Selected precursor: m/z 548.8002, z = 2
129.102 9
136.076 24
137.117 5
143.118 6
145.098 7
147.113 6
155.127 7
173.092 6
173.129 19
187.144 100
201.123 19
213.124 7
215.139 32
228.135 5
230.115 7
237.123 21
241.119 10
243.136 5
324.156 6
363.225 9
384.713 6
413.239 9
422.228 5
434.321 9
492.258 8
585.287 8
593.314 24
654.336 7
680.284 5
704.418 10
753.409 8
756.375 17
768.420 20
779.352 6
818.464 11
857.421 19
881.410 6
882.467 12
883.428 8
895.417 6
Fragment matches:
y1 +K[Label:13C(6)15N(2)]: 155.13
y6: 768.42
y6++: 384.71
y7 +N: 882.47
b2 +TL: 215.14
y1-H2O: 137.12
y5-NH3: 654.34
y6-CH4SO: 704.42
y7-CH4SO: 818.46
a2: 187.14
Best match: TLNPQM[Oxidation]LQK[Label:13C(6)15N(2)]
Assignment confidence: tentative, 40%
Precursor neutral mass: 1095.586 Da

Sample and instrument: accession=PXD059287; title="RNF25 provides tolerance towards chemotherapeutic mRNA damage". The material is from Homo sapiens. Recorded for this sample: strain: HAP1; material: cells; dose: 5 µM; time: 4 hours; extract: diGly (ubiquitin remnant) peptide enrichment. Peptides were generated by digestion with trypsin. The measurements used Q Exactive Plus as the mass spectrometer and HCD for fragmentation.